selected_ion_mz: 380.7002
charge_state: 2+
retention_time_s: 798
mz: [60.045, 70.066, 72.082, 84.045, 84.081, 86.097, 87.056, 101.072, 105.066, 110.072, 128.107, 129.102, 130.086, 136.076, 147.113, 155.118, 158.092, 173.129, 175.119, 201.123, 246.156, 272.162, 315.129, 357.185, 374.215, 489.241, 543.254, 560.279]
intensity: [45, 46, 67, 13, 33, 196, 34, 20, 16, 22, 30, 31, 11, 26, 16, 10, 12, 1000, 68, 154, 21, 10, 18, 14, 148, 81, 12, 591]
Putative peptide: SIADQAR
Reliability: very strong
Elemental formula: C30H53N11O12 | Matched intensity: 88% | Cleavages seen: 5 of 6 | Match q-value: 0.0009
Labelled peaks: 60.05 (a1), 84.05 (immonium Q-NH3), 86.10 (immonium L/I), 101.07 (immonium Q), 158.09 (y1-NH3), 173.13 (a2), 175.12 (y1), 201.12 (b2), 246.16 (y2), 272.16 (b3), 315.13 (int. ADQ), 357.19 (y3-NH3), 374.22 (y3), 489.24 (y4), 543.25 (y5-NH3), 560.28 (y5)

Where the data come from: The sample comes from Methylocystis hydrogenophila. Protease: trypsin. Instrument used: Q Exactive.